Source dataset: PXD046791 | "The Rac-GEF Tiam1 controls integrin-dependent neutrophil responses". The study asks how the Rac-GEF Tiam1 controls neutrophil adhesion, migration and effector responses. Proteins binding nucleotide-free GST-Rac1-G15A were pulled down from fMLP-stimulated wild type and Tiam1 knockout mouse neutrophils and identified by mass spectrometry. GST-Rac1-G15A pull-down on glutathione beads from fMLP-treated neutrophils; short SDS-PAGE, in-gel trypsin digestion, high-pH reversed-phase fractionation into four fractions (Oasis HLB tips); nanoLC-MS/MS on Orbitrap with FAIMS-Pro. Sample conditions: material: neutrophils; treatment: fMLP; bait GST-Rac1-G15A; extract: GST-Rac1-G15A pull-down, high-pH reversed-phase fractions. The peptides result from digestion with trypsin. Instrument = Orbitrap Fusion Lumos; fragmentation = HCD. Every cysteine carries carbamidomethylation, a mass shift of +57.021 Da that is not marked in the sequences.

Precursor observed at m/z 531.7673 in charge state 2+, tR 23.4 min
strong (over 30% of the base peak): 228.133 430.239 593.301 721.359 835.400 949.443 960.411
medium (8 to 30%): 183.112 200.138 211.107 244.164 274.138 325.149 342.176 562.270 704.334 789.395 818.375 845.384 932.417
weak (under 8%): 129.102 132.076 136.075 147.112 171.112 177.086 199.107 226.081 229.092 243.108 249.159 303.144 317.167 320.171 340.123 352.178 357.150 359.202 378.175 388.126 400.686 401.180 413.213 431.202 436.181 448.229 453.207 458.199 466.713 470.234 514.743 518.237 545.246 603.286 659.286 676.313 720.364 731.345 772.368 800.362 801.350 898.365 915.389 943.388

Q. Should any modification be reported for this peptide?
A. Modifications to report: none.

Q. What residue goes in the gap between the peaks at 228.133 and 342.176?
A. Spacing 114.043 -> asparagine (N), residue mass 114.043.

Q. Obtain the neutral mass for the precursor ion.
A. From (m/z − 1.00728) × 2 we get 1061.520 Da.

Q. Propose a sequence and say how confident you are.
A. LNNQYRPTG [very strong]

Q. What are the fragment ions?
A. imm Y 136.075, internal PT-CO 171.112, y(2) 177.086, internal PT 199.107, a(2) 200.138, b(2)-NH3 211.107, b(2) 228.133, internal NN 229.092, internal NQ 243.108, y(3) 274.138, internal YR 320.171, b(3)-NH3 325.149, b(3) 342.176, y(6)-H2O++ 352.178, internal NNQ 357.150, y(4)-NH3 413.213, y(4) 430.239, internal QYR 448.229, b(4)-NH3 453.207, y(8)-NH3++ 466.713, b(4) 470.234, internal NQYR 562.270, y(5) 593.301, y(6)-NH3 704.334, y(6) 721.359, b(6)-NH3 772.368, b(6) 789.395, y(7)-NH3 818.375, y(7) 835.400, y(8)-NH3 932.417, y(8) 949.443

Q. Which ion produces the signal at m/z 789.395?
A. What appears at m/z 789.395 is b(6), namely the first 6 residues (LNNQYR), charge 1+.

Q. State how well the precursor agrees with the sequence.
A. Taking 531.7700 as the calculated m/z, the error equals -5.0 ppm.

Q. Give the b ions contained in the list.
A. b2, b3, b4 and b6.

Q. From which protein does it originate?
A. Myeloperoxidase (Mpo, P11247), residues 486 to 494.